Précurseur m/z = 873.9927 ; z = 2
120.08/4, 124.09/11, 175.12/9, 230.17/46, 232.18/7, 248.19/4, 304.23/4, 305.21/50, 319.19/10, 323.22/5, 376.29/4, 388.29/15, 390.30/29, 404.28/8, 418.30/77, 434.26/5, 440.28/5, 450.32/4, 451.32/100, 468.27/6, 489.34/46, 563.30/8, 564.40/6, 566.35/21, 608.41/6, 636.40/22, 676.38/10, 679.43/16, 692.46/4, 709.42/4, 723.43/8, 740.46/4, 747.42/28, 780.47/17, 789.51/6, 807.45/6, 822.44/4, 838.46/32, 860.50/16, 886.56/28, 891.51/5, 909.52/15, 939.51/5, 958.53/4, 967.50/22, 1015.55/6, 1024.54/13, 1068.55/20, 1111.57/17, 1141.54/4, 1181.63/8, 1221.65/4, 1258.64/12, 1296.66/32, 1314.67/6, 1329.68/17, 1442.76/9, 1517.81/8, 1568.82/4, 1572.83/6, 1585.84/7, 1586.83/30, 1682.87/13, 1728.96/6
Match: (+304.21)-LAFSDETLDK(+304.21) (prob. 99%)
Chemical formula: C66[13C]14H129N13[15N]4O25 | Intensity explained: 61% | Backbone bonds with an ion: 9 of 9 | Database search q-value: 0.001 | Termini: one end was not made by the enzyme
Fragment matches: y1+ (451.32); b1+ (418.30); intact tag (305.21); b2+ (489.34); b9+ (1296.66); b5+ (838.46); a1+ (390.30); b3+ (636.40); b6+ (967.50); y2+ (566.35); b7+ (1068.55); y7+ (1111.57); y9+ (1329.68); y4+ (780.47); y3+ (679.43); y5+ (909.52); y6+ (1024.54); y8+ (1258.64); b4+ (723.43); b8+ (1181.63); a3+ (608.41); a6+ (939.51); y5-H2O+ (891.51); F immonium (120.08)

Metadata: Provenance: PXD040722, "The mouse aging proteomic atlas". The sample material stems from Mus musculus. Conditions of this sample: strain: C57BL/6J; genotype: wild type; mixed in run: ages 6, 15, 24 and 30 months. Protein digestion was performed with trypsin. Instrument = Orbitrap Fusion Lumos.